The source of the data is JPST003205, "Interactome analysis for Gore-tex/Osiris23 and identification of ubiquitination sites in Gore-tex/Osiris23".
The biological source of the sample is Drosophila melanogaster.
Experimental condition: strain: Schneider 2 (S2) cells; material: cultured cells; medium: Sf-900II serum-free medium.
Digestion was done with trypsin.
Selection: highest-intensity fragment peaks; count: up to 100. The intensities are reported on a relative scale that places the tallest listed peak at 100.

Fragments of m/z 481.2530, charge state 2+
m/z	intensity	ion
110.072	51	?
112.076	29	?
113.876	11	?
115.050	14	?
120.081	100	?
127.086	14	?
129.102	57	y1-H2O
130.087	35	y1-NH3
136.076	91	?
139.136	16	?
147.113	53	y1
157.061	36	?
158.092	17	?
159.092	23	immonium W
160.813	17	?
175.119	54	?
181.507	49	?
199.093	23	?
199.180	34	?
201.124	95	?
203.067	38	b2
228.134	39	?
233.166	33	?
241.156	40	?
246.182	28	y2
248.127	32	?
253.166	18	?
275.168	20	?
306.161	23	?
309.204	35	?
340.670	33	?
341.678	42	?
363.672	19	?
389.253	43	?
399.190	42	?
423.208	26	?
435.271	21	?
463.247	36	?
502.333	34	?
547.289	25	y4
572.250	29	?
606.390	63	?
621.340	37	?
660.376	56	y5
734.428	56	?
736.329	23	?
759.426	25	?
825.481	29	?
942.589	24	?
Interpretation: SDVLDWVK [99%]
PTMs: none
Monoisotopic mass: 960.4916 Da
Precursor mass error: -0.2 ppm
Explained intensity: 18%
Backbone bonds with an ion: 5 of 7
Stretches of unproven order: S1-D2, D5-W6